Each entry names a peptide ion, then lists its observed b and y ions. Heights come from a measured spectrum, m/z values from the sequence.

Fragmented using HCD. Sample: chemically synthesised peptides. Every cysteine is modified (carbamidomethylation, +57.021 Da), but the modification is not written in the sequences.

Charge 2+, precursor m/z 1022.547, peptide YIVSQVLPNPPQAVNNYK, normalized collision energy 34
147.113	2	y1
277.155	34	b2
310.176	4	y2
376.223	15	b3
463.255	3	b4
515.769	6	y9²⁺
538.262	10	y4
591.314	12	b5
637.330	7	y5
690.382	14	b6
708.367	7	y6
836.426	4	y7
933.479	16	y8
1030.532	100	y9
1144.575	6	y10
1241.627	71	y11
1354.711	15	y12
1453.780	4	y13

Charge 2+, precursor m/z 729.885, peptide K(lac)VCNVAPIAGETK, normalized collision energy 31
147.113	25	y1
248.160	11	y2
300.192	50	b2
377.203	2	y3
434.225	16	y4
443.256	10	y9²⁺
505.262	29	y5
541.787	1	b10²⁺
618.346	3	y6
629.827	9	y12²⁺
656.832	7	b12²⁺
715.398	100	y7
786.436	75	y8
841.424	3	b7
885.504	13	y9
999.547	25	y10

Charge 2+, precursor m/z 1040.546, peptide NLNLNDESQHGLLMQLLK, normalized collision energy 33
147.113	49	y1
228.134	100	b2
260.197	26	y2
342.177	55	b3
373.281	19	y3
455.261	12	b4
501.340	12	y4
632.380	23	y5
745.464	15	y6
790.380	5	b14²⁺
813.419	6	y14²⁺
858.548	9	y7
869.961	6	y15²⁺
915.570	33	y8
926.983	15	y16²⁺
1052.629	31	y9
1165.523	8	b10
1180.687	8	y10
1222.545	11	b11
1267.719	26	y11
1335.629	12	b12
1396.762	12	y12
1448.713	16	b13
1511.789	19	y13
1579.753	16	b14
1625.832	22	y14
1707.812	11	b15
1738.916	6	y15

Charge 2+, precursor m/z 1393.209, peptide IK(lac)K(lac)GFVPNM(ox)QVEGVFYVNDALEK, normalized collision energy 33
147.113	14	y1
276.155	26	y2
314.207	100	b2
389.239	23	y3
460.277	38	y4
514.324	63	b3
571.345	32	b4
575.304	17	y5
689.346	58	y6
718.413	37	b5
788.415	36	y7
817.482	20	b6
951.478	48	y8
1098.547	61	y9
1197.615	7	y10
1254.636	39	y11
1255.635	50	b21²⁺
1383.679	47	y12
1482.747	14	y13
1610.806	11	y14
1968.937	10	y17

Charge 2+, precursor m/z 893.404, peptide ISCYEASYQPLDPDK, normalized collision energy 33
147.113	16	y1
201.123	9	b2
262.140	10	y2
359.193	85	y3
361.154	9	b3
474.219	21	y4
587.304	5	y5
684.356	100	y6
812.415	7	y7
975.478	14	y8
1062.510	27	y9
1133.547	31	y10
1262.590	22	y11
1425.653	17	y12
1672.716	4	y14

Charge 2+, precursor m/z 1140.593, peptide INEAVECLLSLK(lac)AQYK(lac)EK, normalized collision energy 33
147.113	47	y1
228.134	100	b2
276.155	19	y2
357.177	78	b3
428.214	46	b4
476.271	70	y3
527.282	19	b5
639.335	72	y4
767.393	44	y5
838.430	92	y6
1038.547	89	y7
1151.631	22	y8
1238.663	73	y9
1351.747	57	y10